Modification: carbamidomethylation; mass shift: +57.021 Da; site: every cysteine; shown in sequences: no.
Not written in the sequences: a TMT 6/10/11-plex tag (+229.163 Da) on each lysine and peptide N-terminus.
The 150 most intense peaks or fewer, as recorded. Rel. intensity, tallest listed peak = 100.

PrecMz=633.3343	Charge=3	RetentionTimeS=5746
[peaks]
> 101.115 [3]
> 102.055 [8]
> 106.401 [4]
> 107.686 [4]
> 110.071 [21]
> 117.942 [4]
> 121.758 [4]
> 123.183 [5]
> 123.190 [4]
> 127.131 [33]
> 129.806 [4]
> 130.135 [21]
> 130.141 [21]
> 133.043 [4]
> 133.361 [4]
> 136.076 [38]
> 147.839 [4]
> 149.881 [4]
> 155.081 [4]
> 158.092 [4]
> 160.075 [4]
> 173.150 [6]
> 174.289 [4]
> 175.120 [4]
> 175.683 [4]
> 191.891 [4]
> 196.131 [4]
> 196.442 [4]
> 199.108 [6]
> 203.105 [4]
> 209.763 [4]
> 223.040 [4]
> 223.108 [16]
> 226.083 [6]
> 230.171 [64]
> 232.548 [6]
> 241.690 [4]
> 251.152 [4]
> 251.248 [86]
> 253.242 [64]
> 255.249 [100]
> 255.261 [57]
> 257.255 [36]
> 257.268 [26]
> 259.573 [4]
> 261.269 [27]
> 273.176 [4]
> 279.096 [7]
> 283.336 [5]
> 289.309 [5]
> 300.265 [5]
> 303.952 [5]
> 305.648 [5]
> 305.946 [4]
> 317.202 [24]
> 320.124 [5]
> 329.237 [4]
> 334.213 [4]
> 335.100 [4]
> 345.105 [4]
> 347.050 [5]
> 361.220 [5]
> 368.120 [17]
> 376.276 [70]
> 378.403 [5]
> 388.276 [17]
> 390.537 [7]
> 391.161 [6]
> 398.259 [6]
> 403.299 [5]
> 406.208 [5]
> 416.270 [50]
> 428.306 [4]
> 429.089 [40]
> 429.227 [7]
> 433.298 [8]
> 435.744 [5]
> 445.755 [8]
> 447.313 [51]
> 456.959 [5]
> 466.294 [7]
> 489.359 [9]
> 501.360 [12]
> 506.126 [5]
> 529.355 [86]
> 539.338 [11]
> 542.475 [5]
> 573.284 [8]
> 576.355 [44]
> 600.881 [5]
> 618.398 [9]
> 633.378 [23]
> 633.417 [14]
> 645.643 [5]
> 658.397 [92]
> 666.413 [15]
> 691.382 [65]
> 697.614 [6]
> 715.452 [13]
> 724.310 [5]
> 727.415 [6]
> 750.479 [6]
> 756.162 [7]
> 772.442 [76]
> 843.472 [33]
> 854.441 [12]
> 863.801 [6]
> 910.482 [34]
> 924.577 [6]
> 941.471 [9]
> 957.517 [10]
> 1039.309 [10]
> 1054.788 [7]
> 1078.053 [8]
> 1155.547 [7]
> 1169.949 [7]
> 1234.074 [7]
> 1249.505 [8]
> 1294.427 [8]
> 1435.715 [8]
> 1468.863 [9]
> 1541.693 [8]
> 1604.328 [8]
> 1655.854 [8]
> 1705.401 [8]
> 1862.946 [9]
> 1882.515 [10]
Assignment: SVLENANSYDEAK
ID confidence: 99%
Alternatives: none found
Theoretical neutral mass: 1896.9835 Da | Cleavages seen: 12 of 12 | Protein: Acid ceramidase (A0A3Q2FQP6) | Location: 196-208 | Protein's organism: Cyprinodon variegatus | Observed mass: 1896.981 Da | Order not shown by the fragments: none
Assignments:
376.276  y1
447.313  y2
576.355  y3
691.382  y4
854.441  y5
941.471  y6
317.202  b1
416.270  b2
529.355  b3
658.397  b4
772.442  b5
843.472  b6
957.517  b7
398.259  b2-H2O
388.276  a2
501.360  a3
102.055  immonium E
136.076  immonium Y
230.171  tag ion
127.131  reporter
130.135  reporter
130.141  reporter

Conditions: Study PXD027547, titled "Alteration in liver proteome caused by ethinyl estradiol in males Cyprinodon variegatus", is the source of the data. The sample analysed here came from Cyprinodon variegatus. Proteolysis was carried out with trypsin. Spectra from LTQ Orbitrap Elite.